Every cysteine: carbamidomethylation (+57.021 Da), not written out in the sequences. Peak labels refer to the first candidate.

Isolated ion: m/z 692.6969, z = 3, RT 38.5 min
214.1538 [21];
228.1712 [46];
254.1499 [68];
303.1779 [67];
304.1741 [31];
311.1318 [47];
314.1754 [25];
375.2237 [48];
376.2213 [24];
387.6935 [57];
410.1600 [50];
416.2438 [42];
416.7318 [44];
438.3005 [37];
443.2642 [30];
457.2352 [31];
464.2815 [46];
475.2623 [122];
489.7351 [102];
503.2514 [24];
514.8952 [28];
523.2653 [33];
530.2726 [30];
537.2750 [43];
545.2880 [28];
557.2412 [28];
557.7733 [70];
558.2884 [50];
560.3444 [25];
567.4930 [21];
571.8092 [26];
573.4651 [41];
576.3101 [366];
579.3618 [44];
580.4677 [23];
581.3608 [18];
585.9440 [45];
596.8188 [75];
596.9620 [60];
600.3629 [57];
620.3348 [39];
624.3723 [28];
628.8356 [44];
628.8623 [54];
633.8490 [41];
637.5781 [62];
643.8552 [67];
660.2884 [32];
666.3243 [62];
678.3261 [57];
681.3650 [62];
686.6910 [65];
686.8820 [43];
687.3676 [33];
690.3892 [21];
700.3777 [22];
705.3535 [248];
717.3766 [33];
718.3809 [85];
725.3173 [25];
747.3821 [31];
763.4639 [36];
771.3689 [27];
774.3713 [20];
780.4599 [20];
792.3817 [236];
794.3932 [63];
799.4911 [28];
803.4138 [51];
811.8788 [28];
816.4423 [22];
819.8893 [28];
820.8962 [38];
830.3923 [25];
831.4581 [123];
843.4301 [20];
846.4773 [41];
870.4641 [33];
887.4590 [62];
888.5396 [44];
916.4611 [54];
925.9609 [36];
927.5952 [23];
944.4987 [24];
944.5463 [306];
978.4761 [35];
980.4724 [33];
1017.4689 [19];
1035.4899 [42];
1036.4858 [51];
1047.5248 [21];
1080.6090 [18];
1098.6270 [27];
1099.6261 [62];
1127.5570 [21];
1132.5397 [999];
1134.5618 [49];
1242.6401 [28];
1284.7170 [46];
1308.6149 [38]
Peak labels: b2 (228.1712) | y3 (303.1779) | y8-H2O++ (387.6935) | y5 (475.2623) | y9++ (489.7351) | internal PIYE (503.2514) | y11-H2O++ (557.7733) | y6 (576.3101) | b11-H2O++ (633.8490) | parent-H2O+++ (686.6910) | y7 (705.3535) | y8-H2O (774.3713) | y8 (792.3817) | y15++ (819.8893) | b7 (831.4581) | b15-NH3++ (843.4301) | b16++ (887.4590) | y17-NH3++ (916.4611) | b8 (944.5463) | y9 (978.4761) | y10-H2O (1017.4689) | y10 (1035.4899) | y10 isotope (1036.4858) | b10-H2O (1080.6090) | b10 (1098.6270) | y11 (1132.5397) | b11 (1284.7170)
Proposed peptide: VKPIYETLPGWSETTAGAR, 0.99
Calculated monoisotopic mass: 2075.0688 Da; Precursor mass error: +0.1 ppm; Intensity explained: 54%; Bonds covered: 11 of 18; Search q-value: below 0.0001; Source protein: Adenylosuccinate synthetase (purA, P0C115); Position in protein: 366-384; Taxon: Brucella abortus

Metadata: Organism of origin: Brucella abortus. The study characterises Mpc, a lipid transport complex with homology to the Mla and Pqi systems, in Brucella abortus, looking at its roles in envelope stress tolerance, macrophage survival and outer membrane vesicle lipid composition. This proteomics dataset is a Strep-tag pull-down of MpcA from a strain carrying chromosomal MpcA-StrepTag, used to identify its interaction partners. Sample conditions: material: cell lysate; extract: Strep-tag affinity pull-down of MpcA (MagStrep XT beads). Cleavage enzyme: trypsin. Which instrument? timsTOF Pro.